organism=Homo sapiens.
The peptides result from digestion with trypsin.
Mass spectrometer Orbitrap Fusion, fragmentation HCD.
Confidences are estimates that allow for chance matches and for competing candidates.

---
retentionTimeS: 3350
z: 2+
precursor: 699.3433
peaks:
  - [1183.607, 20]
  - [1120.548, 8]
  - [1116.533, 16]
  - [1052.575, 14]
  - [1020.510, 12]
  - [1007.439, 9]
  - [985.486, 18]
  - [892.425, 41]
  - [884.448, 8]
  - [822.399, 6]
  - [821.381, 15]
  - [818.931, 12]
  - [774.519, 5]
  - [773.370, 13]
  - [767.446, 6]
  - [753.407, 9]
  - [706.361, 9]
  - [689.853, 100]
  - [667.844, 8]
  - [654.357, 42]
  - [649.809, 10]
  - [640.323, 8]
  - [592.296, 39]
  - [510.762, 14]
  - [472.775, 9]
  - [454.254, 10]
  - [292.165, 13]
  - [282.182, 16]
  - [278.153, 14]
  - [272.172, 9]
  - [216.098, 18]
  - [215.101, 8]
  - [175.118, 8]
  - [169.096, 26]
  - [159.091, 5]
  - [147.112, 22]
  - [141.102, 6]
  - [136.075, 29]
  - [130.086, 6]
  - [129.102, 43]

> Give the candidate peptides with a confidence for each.
VDYKADEWLMK
Assignment confidence: very strong, 99%

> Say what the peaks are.
147.112 y1; 278.153 y2; 706.361 y5; 892.425 y7; 1020.510 y8; 510.762 y8++; 592.296 y9++; 649.809 y10++; 215.101 b2; 821.381 b7; 1007.439 b8; 1120.548 b9; 129.102 y1-H2O; 130.086 y1-NH3; 136.075 imm Y; 159.091 imm W

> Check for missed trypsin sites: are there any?
Count: 1. Location: after K4.

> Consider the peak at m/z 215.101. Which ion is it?
m/z 215.101 is b2: the first 2 residues (VD), charge 1+.